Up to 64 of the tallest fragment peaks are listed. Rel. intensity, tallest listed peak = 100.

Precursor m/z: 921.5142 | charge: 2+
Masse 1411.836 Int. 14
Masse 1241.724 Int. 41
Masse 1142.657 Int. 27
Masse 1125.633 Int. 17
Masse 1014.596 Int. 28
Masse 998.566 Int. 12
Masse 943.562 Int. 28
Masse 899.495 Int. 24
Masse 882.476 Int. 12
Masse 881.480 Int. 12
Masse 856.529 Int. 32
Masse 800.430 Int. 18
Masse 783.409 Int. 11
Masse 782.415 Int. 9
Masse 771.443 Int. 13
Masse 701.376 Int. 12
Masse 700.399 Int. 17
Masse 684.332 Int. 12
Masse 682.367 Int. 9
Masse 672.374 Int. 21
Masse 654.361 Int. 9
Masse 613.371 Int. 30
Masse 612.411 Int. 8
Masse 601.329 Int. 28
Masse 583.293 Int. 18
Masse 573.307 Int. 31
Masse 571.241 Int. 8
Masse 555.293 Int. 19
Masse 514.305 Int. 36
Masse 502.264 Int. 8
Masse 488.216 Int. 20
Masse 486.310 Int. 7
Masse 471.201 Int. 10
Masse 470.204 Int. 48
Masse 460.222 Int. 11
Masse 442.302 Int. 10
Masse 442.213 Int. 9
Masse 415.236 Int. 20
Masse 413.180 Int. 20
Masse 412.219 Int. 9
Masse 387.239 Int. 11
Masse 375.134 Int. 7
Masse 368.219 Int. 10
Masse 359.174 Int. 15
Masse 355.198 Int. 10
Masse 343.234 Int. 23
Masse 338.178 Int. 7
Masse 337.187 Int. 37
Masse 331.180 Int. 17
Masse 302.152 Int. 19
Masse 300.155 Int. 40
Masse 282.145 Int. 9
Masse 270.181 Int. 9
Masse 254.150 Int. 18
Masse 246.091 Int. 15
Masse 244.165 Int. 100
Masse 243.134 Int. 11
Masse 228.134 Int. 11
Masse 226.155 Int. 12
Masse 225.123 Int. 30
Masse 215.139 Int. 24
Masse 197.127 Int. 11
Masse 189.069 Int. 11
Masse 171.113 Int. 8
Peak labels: 171.113: int LG, 189.069: int GM, 197.127: int VP, 215.139: a2, 225.123: b2-H2O, 226.155: y2-H2O, 228.134: int VQ, 243.134: b2, 244.165: y2, 246.091: int GMG, 270.181: int GIV, 282.145: b3-H2O, 300.155: b3, 302.152: int LGM, 343.234: y3, 359.174: int LGMG, 415.236: int PFGL, 442.302: y4, 460.222: a5, 470.204: b5-H2O, 488.216: b5, 514.305: int PFGLV, 583.293: b6-H2O, 612.411: y6, 613.371: int PFGLVV, 856.529: y8, 943.562: y9, 1014.596: y10, 1125.633: y11-NH3, 1142.657: y11, 1241.724: y12, 1411.836: y14
Ranked matches: {"ELGMGIVQASPFGLVVPK": 0.99}
Modifications: none; Elemental formula: C85H140N20O23S; Explained intensity: 62%; Cleavages seen: 13 of 17; Protein: Extra-cytoplasmic Solute Receptor (bug, Q1LMA5); Measured neutral mass: 1841.014 Da

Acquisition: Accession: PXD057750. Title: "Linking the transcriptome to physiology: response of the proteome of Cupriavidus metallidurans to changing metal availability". Species sampled: Cupriavidus metallidurans CH34. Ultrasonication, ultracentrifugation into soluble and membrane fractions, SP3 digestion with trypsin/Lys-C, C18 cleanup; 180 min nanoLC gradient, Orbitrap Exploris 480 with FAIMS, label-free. The sample: medium: Tris-buffered mineral salt medium with sodium gluconate. Proteins were cut into peptides with trypsin. Run on Orbitrap Exploris 480, fragmented with HCD.